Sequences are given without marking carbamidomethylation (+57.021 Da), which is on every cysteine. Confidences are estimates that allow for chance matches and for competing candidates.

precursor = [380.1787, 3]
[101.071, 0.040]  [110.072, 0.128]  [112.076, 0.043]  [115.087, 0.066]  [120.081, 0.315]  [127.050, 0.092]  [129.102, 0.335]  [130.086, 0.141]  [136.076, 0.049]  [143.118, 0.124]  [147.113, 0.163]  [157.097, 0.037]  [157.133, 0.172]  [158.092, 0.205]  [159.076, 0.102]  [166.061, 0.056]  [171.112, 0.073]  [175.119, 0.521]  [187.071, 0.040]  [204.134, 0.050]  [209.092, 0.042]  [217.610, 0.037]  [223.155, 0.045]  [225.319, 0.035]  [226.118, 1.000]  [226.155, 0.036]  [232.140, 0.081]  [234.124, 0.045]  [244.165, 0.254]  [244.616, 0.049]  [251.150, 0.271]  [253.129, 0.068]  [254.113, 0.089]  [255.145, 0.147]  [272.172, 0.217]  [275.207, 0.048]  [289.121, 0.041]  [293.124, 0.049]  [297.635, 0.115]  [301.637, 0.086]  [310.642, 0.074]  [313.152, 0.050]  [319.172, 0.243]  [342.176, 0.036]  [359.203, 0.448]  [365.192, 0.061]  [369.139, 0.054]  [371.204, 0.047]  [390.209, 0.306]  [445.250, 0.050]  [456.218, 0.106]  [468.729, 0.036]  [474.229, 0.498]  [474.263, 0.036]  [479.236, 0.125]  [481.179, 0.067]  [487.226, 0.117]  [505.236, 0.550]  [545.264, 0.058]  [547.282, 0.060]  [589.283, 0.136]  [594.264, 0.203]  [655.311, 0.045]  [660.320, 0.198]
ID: LHNNDADSPR
Reliability: near certain, 99%
Calculated mass: 1137.5163 Da; Error: -1.8 ppm; Bonds covered: 8 of 9; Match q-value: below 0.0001; Order not fixed by the main ion series: L1-H2
Assigned peaks:
175.119 → y1
474.229 → y4
359.203 → y3
251.150 → b2
272.172 → y2
158.092 → y1-17
594.264 → b5
255.145 → y2-17
110.072 → imm. H
479.236 → b4
297.635 → b5^2
456.218 → y4-18
481.179 → internal HNND
365.192 → b3
545.264 → y5
223.155 → a2
289.121 → b5-17^2
342.176 → y3-17

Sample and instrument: Sample conditions: organism: Arabidopsis thaliana; strain: Col-0; material: purified chloroplasts from rosette leaves; time: about 9 weeks after sowing; medium: potting mix, short day (10 h light); extract: PreOmics iST lysis, S-trap tryptic digest. The protease used was trypsin. Instrument: Q Exactive HF; fragmentation: HCD.